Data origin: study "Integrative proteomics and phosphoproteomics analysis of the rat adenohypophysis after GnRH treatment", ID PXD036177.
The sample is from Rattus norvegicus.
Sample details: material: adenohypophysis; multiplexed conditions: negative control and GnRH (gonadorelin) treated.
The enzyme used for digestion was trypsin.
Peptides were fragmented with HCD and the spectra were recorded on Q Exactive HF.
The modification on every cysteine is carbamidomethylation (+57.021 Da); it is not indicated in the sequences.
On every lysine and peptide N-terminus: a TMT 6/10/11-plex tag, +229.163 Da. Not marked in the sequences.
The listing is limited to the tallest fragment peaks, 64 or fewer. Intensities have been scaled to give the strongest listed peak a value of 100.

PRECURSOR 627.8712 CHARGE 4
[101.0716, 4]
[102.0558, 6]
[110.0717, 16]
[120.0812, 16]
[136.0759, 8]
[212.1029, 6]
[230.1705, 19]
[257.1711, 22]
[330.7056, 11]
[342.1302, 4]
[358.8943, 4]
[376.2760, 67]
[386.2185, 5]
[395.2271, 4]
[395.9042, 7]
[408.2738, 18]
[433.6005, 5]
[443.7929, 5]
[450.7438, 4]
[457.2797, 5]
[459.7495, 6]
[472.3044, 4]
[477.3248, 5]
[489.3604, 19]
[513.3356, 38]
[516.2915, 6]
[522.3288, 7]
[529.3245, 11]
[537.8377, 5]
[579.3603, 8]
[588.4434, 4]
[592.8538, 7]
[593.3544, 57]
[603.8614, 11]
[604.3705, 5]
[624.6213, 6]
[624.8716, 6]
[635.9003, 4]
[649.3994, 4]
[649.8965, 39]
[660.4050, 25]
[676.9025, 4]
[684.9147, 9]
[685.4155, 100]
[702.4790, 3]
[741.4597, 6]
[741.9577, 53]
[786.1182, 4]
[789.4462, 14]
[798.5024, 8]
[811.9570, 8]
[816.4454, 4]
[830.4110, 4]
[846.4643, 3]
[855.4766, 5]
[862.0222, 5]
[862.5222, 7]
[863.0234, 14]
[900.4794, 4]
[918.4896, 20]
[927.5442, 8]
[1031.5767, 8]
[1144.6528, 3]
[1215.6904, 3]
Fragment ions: 376.2760 is y1, 489.3604 is y2, 702.4790 is y4, 522.3288 is b5^2, 603.8614 is b6^2, 660.4050 is b7^2, 811.9570 is b10^2, 855.4766 is b11^2, 846.4643 is b11-H2O^2, 102.0558 is imm E, 136.0759 is imm Y, 230.1705 is tag ion
Match: KEDLVYLTSDSPNVLK
Estimated confidence: 99%
Other contenders: nothing close
PTMs: only the fixed ones; Molecular formula: C105[13C]12H193N22[15N]3O34; Intensity explained: 22%; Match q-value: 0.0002; Observed mass: 2507.456 Da; Order not fixed by the main ion series: K1-V5, T8-D10, N13-V14